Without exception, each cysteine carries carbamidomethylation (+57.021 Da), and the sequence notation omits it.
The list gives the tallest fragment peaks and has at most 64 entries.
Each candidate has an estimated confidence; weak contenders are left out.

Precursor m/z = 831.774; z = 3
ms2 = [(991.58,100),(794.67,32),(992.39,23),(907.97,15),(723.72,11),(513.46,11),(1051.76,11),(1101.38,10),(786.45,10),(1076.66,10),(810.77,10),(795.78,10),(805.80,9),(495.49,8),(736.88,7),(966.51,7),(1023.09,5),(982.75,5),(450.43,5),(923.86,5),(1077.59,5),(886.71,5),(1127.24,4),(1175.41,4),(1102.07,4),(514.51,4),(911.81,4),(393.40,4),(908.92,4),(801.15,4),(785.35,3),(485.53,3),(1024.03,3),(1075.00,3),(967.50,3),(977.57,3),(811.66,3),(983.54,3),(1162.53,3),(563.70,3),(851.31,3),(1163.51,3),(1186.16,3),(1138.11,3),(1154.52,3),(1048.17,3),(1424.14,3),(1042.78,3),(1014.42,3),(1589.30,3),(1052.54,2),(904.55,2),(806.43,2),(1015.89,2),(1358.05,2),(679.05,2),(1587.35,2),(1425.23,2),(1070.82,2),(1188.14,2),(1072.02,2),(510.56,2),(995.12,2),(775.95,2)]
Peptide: GIATGIPSIIVDGNDYLACIGVFK
Estimated probability: 0.99
Other contenders: n/a
Modified residues: only the fixed ones
Elemental formula: C113H181N27O34S
Theoretical neutral mass: 2492.2985 Da
Share of listed intensity explained: 32%
Bond coverage: 12 of 23
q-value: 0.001
Protein match: Pyruvate dehydrogenase E1 component subunit alpha (pdhA, A0AAE2EIG2)
Protein positions: 216-239
Neutral mass: 2492.300 Da
Ions assigned: {"393.40": "y3 +VFK", "450.43": "y4 +G", "563.70": "y5 +I", "723.72": "y6 +C", "794.67": "y7 +A", "907.97": "y8 +L", "1070.82": "y9 +Y", "679.05": "y12^2 +GND", "1162.53": "y22^2", "513.46": "b6", "810.77": "b9 +PSI", "923.86": "b10 +I", "1138.11": "b12 +VD", "1424.14": "b15 +GND", "495.49": "b6-H2O", "514.51": "b6 M+1", "795.78": "y7 M+1", "811.66": "b9 M+1", "908.92": "y8 M+1", "1425.23": "b15 M+1"}

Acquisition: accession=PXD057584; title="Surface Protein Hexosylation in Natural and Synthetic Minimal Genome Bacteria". Species in the dataset: Mycoplasmoides genitalium G37 and Mycoplasma mycoides subsp. capri str. GM12. Protease: trypsin. Acquisition was done on LTQ Orbitrap Velos Pro. Fragment masses are of low resolution, good to about 0.5 m/z.